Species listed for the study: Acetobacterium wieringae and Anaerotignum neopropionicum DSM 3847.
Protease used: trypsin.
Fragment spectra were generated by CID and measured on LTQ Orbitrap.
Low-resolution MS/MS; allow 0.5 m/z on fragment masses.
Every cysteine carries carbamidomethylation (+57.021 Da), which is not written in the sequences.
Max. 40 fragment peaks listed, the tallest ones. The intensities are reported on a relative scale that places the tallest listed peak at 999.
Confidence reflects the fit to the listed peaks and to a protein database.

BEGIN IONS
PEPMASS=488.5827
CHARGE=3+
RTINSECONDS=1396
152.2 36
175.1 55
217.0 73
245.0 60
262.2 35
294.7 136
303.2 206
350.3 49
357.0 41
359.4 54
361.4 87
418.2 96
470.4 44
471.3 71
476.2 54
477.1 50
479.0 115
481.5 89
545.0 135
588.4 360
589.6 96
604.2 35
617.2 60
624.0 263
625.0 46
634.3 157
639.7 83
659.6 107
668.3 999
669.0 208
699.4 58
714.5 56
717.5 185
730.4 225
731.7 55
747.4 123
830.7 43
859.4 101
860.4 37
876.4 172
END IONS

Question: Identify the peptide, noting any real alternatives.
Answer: KGAMDMLEVADRK
How sure: 99%
Competing matches: -

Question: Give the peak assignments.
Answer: 152.2: y2 2+, 294.7: y5 2+, 303.2: y2, 350.3: y6-H2O 2+, 359.4: y6 2+, 418.2: y3, 471.3: y4-H2O, 481.5: y8 2+, 588.4: y5, 589.6: y5 iso1, 604.2: y10 2+, 634.3: b6, 639.7: y11 2+, 659.6: b12 2+ or y12-H2O 2+, 668.3: y12 2+, 699.4: y6-H2O, 717.5: y6, 730.4: b7-NH3, 747.4: b7, 859.4: b8-NH3, 860.4: b8-NH3 iso1, 876.4: b8

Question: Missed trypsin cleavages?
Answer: 2 in total, after K1 and R12.

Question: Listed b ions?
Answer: b6, b7 and b8.

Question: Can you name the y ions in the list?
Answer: y2, y3, y5, y6, y8, y10, y11 and y12.